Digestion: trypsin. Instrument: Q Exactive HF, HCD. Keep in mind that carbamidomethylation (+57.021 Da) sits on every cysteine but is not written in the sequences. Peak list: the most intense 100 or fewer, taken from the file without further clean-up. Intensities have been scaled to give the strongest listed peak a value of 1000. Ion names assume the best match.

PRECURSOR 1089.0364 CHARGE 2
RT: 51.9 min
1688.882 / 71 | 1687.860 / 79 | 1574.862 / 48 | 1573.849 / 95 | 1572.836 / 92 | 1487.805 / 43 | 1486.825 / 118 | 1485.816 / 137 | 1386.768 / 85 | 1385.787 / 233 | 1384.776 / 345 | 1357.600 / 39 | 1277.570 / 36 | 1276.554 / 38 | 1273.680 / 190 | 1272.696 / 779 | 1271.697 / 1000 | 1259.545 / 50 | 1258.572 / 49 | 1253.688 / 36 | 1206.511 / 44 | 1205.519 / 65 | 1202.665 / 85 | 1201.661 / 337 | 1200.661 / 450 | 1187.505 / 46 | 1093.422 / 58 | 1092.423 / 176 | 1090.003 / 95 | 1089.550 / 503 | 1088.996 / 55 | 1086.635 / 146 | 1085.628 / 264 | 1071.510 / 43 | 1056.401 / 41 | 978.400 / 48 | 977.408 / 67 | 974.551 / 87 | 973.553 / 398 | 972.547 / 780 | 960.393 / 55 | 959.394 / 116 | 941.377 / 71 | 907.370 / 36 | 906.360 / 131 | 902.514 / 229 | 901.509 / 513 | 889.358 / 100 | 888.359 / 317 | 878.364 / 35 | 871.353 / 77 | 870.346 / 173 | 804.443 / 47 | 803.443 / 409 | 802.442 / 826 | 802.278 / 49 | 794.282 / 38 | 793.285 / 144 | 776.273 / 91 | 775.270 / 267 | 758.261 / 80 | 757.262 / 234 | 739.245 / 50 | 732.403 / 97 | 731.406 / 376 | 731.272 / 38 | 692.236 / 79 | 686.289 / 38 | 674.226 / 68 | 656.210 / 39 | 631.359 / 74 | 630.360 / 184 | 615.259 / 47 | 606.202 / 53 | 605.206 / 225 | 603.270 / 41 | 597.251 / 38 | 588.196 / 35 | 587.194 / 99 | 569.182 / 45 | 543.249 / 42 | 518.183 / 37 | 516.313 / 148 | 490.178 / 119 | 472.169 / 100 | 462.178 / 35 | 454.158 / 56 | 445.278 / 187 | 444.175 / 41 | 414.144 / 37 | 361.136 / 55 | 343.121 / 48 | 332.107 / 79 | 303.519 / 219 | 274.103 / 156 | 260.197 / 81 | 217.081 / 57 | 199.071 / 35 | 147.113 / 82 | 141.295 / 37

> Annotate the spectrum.
- 1271.697: y13
- 802.442: y8
- 972.547: y10
- 1272.696: y13 isotope
- 901.509: y9
- 1200.661: y12
- 803.443: y8 isotope
- 973.553: y10 isotope
- 731.406: y7
- 1384.776: y14
- 1201.661: y12 isotope
- 888.359: b9-H2O
- 775.270: b8-H2O
- 1085.628: y11
- 1385.787: y14 isotope
- 902.514: y9 isotope
- 605.206: b6
- 445.278: y4
- 630.360: y6
- 1092.423: b11
- 274.103: b3
- 516.313: y5
- 1086.635: y11 isotope
- 793.285: b8
- 1485.816: y15
- 906.360: b9
- 490.178: b5
- 1486.825: y15 isotope
- 959.394: b10-H2O
- 889.358: b9-H2O isotope
- 472.169: b5-H2O
- 587.194: b6-H2O
- 732.403: y7 isotope
- 776.273: b8-H2O isotope
- 974.551: y10 2nd isotope
- 1202.665: y12 2nd isotope
- 147.113: y1
- 260.197: y2
- 692.236: b7
- 332.107: int SED
- 631.359: y6 isotope
- 674.226: b7-H2O
- 977.408: b10
- 1205.519: b12
- 1093.422: b11 isotope
- 217.081: int ES
- 960.393: b10-H2O isotope
- 361.136: b4
- 343.121: b4-H2O
- 804.443: y8 2nd isotope
- 1187.505: b12-H2O
- 1357.600: b14-H2O
- 1276.554: b13
- 794.282: b8 isotope
- 907.370: b9 isotope
- 1253.688: y13-H2O
- 199.071: int ES-H2O
- 588.196: b6-H2O isotope

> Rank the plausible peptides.
SGESEDSTIADIAVATNAGQIK
Confidence in the match: secure, 99%

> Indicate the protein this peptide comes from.
Enolase (eno, A0ABT6TPL8, Cohnella hashimotonis), residues 367 to 388; number of other genes with the same peptide: 1.